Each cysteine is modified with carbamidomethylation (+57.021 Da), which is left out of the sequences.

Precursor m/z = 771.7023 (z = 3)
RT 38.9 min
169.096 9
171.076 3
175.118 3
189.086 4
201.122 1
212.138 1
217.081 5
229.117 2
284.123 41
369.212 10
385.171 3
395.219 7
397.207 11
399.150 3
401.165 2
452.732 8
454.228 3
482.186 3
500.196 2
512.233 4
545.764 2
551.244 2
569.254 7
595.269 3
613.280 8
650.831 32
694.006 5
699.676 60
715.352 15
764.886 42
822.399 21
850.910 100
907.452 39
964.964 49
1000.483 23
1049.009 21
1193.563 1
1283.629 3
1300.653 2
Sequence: TDPADLGDVEPLADDTASQARR
Est. probability: 0.99
Modifications: none
Calculated monoisotopic mass: 2312.0880 Da
Mass error: -1.3 ppm
Backbone bonds with an ion: 13 of 21
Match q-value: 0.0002
Measured neutral mass: 2312.085 Da
Residues the ladder does not order: T1-D2, P11-L12, A13-D14, T16-R21
Assignments: 175.118 y1 | 395.219 y7^2+ | 452.732 y8^2+ | 545.764 y10^2+ | 1300.653 y12 | 650.831 y12^2+ | 715.352 y13^2+ | 764.886 y14^2+ | 822.399 y15^2+ | 850.910 y16^2+ | 907.452 y17^2+ | 964.964 y18^2+ | 1000.483 y19^2+ | 1049.009 y20^2+ | 699.676 y20^3+ | 217.081 b2 | 385.171 b4 | 500.196 b5 | 613.280 b6 | 1283.629 y12-NH3 | 482.186 b5-H2O | 595.269 b6-H2O | 189.086 a2 | 169.096 internal-PA | 201.122 internal-DL-CO | 229.117 internal-DL | 284.123 internal-DPA | 397.207 internal-PADL | 399.150 internal-DPAD | 401.165 internal-DLGD | 454.228 internal-PADLG | 512.233 internal-PLADD | 569.254 internal-PADLGD

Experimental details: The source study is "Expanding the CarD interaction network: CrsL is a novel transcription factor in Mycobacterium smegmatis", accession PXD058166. Sample source (organism): Mycolicibacterium smegmatis. Conditions of this sample: material: cells; genotype: CarD-FLAG; treatment: anhydrotetracycline induction; dose: 1 ng/mL anhydrotetracycline; time: exponential phase (6 h); medium: Middlebrook 7H9 with 0.2% glycerol and 0.05% Tween 80; extract: anti-FLAG immunoprecipitation eluate. Digestion enzyme: trypsin. For these measurements the instrument was Orbitrap Fusion Lumos and fragmentation was done by HCD.